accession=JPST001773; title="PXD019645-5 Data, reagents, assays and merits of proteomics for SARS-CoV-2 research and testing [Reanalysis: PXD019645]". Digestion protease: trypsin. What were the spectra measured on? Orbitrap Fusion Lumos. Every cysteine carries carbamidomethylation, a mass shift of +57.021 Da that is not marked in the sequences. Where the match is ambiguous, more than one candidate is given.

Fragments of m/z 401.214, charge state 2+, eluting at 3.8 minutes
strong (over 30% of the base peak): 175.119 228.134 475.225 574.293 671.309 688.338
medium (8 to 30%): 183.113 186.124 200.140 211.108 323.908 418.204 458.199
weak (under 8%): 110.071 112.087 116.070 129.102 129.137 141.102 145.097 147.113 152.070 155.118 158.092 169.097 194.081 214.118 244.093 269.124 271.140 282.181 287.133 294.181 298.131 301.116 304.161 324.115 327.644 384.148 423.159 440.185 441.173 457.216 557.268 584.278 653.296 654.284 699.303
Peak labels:
- y(1) +R, 175.12
- y(2) +E, 304.16
- y(3) +N, 418.20
- y(4) +G, 475.23
- y(5) +V, 574.29
- y(6) +N, 688.34
- b(2) +LN, 228.13
- y(1)-NH3, 158.09
- y(2)-NH3, 287.13
- y(4)-H2O, 457.22
- y(4)-NH3, 458.20
- y(5)-NH3, 557.27
- y(6)-NH3, 671.31
- b(2)-NH3, 211.11
- a(2), 200.14
- int NV-CO, 186.12
- int NV, 214.12
- int NE, 244.09
- int NVG, 271.14
- int GNE, 301.12
- imm. R-NH3, 112.09
Candidate sequences:
  LNVGNER: very strong
Mods: none; Residues the ladder does not order: none